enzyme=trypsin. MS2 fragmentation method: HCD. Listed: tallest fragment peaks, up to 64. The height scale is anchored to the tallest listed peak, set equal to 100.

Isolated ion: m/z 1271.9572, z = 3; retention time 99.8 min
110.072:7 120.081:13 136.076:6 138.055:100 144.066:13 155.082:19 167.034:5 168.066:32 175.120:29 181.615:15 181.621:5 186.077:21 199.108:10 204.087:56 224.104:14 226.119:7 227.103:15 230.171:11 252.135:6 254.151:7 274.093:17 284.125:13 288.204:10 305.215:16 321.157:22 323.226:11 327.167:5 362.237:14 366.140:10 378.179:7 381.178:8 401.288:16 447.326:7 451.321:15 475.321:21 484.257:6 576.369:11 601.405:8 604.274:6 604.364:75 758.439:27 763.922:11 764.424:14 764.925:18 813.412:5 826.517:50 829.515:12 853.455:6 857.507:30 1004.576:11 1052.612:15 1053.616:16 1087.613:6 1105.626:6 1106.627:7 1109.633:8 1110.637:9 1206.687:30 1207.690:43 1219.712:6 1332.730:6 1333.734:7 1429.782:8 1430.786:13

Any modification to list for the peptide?
Yes, a TMTpro tag on the N-terminus and phosphorylation on S22.

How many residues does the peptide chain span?
The peptide is 33 residues long.

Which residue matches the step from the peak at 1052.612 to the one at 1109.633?
Delta = 57.021; match: glycine (G) (residue mass 57.021).

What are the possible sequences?
(+304.21)-GLEPGVFTLAEEDDEPEGPPGS(+79.97)PGPEPQTVLLR - 99%

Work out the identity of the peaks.
120.081 [imm(F)]; 175.120 [y1]; 252.135 [internal GPP]; 254.151 [internal PGV]; 284.125 [internal EPG]; 288.204 [y2]; 305.215 [cleaved tag]; 327.167 [internal PQT]; 362.237 [b1]; 381.178 [internal PEGP]; 401.288 [y3]; 447.326 [a2]; 475.321 [b2]; 576.369 [a3]; 601.405 [y5]; 604.364 [b3]; 758.439 [b5]; 763.922 [y15-H3PO4++]; 764.424 [y15-H3PO4++ M+1]; 764.925 [y15-H3PO4++ M+2]; 826.517 [y7]; 829.515 [a6]; 857.507 [b6]; 1004.576 [b7]; 1052.612 [y9]; 1053.616 [y9 M+1]; 1087.613 [b8-H2O]; 1105.626 [b8]; 1106.627 [b8 M+1]; 1109.633 [y10]; 1110.637 [y10 M+1]; 1206.687 [y11]; 1207.690 [y11 M+1]; 1332.730 [y13-H3PO4]; 1333.734 [y13-H3PO4 M+1]; 1429.782 [y14-H3PO4]; 1430.786 [y14-H3PO4 M+1]

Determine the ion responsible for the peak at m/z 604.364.
m/z 604.364, ion b3, the first 3 residues (GLE), charge 1+.

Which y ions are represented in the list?
y1, y2, y3, y5, y7, y9, y10 and y11.

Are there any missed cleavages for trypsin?
There are none.